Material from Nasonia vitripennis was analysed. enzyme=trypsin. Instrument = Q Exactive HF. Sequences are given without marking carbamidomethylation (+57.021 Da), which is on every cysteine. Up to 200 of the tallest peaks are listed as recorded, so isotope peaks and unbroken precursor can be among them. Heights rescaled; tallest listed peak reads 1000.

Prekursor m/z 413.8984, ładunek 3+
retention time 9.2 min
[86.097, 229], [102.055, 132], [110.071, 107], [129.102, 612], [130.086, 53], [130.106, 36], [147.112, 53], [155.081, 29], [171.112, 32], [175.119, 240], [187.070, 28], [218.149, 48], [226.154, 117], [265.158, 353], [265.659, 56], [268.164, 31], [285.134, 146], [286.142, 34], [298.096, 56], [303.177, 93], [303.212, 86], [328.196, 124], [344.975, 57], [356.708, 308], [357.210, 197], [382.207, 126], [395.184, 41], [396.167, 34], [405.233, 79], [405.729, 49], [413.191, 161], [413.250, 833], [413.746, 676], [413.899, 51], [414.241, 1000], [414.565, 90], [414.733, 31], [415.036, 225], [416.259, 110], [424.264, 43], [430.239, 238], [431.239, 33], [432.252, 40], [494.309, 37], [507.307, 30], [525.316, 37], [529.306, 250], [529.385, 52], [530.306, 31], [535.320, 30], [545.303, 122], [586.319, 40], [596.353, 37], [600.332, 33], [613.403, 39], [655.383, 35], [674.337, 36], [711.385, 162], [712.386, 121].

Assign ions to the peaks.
[(175.119, "y1"), (303.212, "y2"), (432.252, "y3"), (529.306, "y4"), (265.158, "y4(2+)"), (424.264, "b4"), (525.316, "b5"), (596.353, "b6"), (711.385, "b7"), (507.307, "b5-18"), (413.899, "precursor(3+)"), (102.055, "imm. E"), (265.659, "y4(2+) isotope"), (530.306, "y4 isotope"), (712.386, "b7 isotope")]

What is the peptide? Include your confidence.
ARPVTADPEKR
Estimated probability: 0.99